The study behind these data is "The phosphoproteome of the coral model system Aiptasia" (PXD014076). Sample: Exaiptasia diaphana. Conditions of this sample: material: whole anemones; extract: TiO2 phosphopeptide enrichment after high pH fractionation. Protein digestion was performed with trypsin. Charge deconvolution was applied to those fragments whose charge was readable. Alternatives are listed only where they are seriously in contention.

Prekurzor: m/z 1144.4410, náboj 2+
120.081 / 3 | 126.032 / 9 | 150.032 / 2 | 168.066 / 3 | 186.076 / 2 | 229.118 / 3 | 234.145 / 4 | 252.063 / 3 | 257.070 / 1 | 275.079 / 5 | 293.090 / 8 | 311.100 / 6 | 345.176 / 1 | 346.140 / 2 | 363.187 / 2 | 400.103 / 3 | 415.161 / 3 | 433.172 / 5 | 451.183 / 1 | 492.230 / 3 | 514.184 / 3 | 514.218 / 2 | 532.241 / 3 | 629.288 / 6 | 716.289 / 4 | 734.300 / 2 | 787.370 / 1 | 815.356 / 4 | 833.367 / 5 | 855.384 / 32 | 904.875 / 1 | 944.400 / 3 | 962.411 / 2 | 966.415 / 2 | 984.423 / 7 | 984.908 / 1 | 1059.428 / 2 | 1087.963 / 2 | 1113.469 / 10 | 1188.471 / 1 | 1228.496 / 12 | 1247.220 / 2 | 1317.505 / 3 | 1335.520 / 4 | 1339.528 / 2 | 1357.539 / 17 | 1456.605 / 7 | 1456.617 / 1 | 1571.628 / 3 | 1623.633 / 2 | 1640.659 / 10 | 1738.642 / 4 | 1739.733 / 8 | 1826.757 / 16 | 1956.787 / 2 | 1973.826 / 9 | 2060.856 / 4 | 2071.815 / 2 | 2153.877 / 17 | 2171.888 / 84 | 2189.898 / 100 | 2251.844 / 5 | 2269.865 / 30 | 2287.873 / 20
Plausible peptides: {"ESFSVS[Phospho]DVEDEEPEHEESK": "99%"}
Monoisotopic mass: 2286.8689 Da | Mass error: -0.6 ppm | Intensity explained: 39% | Backbone bonds with an ion: 14 of 18 | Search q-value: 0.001 | Source protein: Sodium/calcium exchanger membrane region domain-containing protein (A0A913XSM6) | Residues: 352-370 | Stretches of unproven order: E1-S2, F3-S4, P13-E14, S18-K19
Peak labels: 120.08 imm(F), 234.15 y2, 345.18 y3-H2O, 346.14 b3-H2O, 363.19 y3, 433.17 b4-H2O, 451.18 b4, 492.23 y4, 532.24 b5-H2O, 629.29 y5, 734.30 b7-H3PO4, 833.37 b8-H3PO4, 855.38 y7, 962.41 b9-H3PO4, 966.42 y8-H2O, 984.42 y8, 1113.47 y9, 1228.50 y10, 1335.52 b12-H3PO4, 1339.53 y11-H2O, 1357.54 y11, 1456.61 y12, 1571.63 y13, 1640.66 y14-H3PO4, 1738.64 y14, 1739.73 y15-H3PO4, 1826.76 y16-H3PO4, 1973.83 y17-H3PO4, 2060.86 y18-H3PO4, 2071.82 y17, 2287.87 p